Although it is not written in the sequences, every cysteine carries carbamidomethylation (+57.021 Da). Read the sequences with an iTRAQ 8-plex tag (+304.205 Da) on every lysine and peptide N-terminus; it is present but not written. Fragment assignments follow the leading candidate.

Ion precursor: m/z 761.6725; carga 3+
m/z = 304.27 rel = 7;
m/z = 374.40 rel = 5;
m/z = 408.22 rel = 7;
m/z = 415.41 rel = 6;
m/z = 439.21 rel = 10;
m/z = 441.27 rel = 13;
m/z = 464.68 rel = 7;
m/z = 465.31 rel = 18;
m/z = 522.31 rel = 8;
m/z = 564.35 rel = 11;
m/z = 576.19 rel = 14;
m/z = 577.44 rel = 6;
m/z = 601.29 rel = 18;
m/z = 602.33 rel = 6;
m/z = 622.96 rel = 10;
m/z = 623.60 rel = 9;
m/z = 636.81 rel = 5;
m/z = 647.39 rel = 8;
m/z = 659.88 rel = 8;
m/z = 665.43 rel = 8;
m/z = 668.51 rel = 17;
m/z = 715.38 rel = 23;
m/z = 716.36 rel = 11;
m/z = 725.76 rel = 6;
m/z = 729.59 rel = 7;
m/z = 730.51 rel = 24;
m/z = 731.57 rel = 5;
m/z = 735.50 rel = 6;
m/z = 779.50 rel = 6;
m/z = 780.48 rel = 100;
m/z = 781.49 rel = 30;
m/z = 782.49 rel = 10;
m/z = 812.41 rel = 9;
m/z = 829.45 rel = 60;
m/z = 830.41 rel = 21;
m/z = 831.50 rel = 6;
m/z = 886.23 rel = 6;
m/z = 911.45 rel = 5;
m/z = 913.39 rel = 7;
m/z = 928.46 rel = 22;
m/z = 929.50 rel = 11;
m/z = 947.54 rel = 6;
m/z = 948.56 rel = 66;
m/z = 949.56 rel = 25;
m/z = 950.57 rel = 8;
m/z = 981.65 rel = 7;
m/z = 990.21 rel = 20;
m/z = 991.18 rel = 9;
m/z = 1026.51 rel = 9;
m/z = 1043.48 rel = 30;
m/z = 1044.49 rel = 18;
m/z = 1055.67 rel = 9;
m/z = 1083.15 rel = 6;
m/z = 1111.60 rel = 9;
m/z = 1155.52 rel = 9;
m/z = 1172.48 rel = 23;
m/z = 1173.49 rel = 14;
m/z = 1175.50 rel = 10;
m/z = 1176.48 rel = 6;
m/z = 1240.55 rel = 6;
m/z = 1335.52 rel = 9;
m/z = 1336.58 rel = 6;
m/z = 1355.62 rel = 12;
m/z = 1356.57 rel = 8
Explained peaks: 304.27 y2; 415.41 y6^2+; 441.27 y3; 464.68 y7^2+; 465.31 b1; 522.31 y8^2+; 564.35 b2; 601.29 y4; 602.33 y4 isotope; 647.39 b3-H2O; 665.43 b3; 668.51 y10^2+; 715.38 y5; 716.36 y5 isotope; 780.48 b4; 781.49 b4 isotope; 812.41 y6-NH3; 829.45 y6; 830.41 y6 isotope; 911.45 y7-NH3; 928.46 y7; 929.50 y7 isotope; 948.56 b6; 949.56 b6 isotope; 981.65 b14-H2O^2+; 1043.48 y8; 1044.49 y8 isotope; 1111.60 b7; 1155.52 y9-NH3; 1172.48 y9; 1173.49 y9 isotope; 1240.55 b8; 1335.52 y10; 1336.58 y10 isotope; 1355.62 b9; 1356.57 b9 isotope
Peptide call: CVTDPAYEDVNNCHER - near certain, 99%
Mass error: -1.8 ppm
Explained intensity: 73%
Bond coverage: 13 of 15
Precursor neutral mass: 2281.996 Da
Order not fixed by the main ion series: P5-A6, E15-R16

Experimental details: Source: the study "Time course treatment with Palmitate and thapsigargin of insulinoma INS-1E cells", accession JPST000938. The sample was prepared from Rattus rattus. Sample details: material: INS-1E insulinoma cells; strain: INS-1E. Digestion of the proteins employed trypsin. Instrument = LTQ Orbitrap Velos; fragmentation = CID. MS2 resolution: low (0.5 m/z tolerance).